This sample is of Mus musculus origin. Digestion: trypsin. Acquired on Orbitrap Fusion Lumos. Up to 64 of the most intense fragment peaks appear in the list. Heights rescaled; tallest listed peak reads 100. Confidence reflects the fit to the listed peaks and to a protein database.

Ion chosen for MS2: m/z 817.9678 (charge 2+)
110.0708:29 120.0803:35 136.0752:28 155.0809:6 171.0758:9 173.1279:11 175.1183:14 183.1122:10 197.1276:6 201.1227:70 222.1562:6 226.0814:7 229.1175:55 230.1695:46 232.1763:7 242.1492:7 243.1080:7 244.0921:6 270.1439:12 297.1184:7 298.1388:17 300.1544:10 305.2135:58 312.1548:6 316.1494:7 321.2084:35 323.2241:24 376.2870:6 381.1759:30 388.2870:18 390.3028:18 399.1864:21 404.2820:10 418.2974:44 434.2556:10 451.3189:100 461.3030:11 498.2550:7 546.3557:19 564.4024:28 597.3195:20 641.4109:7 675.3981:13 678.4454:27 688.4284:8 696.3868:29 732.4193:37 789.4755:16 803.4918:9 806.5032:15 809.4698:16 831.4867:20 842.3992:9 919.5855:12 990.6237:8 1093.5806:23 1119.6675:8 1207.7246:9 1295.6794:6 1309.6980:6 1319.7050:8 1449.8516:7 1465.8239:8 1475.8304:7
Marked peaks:
* 451.3189 = y_1 +K[+304.2071]
* 564.4024 = y_2 +L
* 678.4454 = y_3 +N
* 806.5032 = y_4 +Q
* 919.5855 = y_5 +L
* 990.6237 = y_6 +A
* 1119.6675 = y_7 +E
* 229.1175 = b_2 +DL
* 316.1494 = b_3 +S
* 789.4755 = y_4-17
* 298.1388 = b_3-18
* 399.1864 = b_4-18
* 498.2550 = b_5-18
* 201.1227 = a_2
* 300.1544 = internal VEA
* 305.2135 = cleaved tag
ID: DLSTVEALQNLK[+304.2071] - 0.99
Modified residues: a TMTpro tag on K12; Formula: C65[13C]7H124N16[15N]2O24; Precursor error: -0.1 ppm; Order not shown by the fragments: D1-L2, T4-V5